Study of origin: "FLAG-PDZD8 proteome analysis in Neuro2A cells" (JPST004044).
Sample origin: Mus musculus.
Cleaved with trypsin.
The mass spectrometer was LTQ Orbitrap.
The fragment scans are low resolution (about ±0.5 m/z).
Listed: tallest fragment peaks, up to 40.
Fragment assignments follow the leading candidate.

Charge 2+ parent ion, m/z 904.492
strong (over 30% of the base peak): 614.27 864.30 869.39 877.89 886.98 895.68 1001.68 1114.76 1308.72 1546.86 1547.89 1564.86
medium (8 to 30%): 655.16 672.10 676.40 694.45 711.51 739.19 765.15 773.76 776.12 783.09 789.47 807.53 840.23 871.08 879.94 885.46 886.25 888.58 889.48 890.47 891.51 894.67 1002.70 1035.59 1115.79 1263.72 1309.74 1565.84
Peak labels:
ion	m/z
y9	1001.68
y10	1114.76
y11	1308.72
y11(2+)	655.16
y12(2+)	711.51
y13(2+)	776.12
y14(2+)	840.23
b5	694.45
b6	807.53
b8	1035.59
b10	1263.72
b13	1564.86
b13(2+)	783.09
y8-NH3	885.46
b5-H2O	676.40
b6-H2O	789.47
b7-H2O	888.58
b13-H2O	1546.86
p-H2O(2+)	895.68
y9+i	1002.70
y10+i	1115.79
y11+i	1309.74
b13-H2O+i	1547.89
b13+i	1565.84
Proposed peptide: EKELH[Carbamidomethyl]LVEEVSTLPK
Posterior probability: 90%
Modifications: carbamidomethylation on H5
Cleavages seen: 9 of 14
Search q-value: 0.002
Protein: PDZ domain-containing protein 8 (Pdzd8, B9EJ80)
Residues the ladder does not order: V7-E8, E9-V10, S11-L13, P14-K15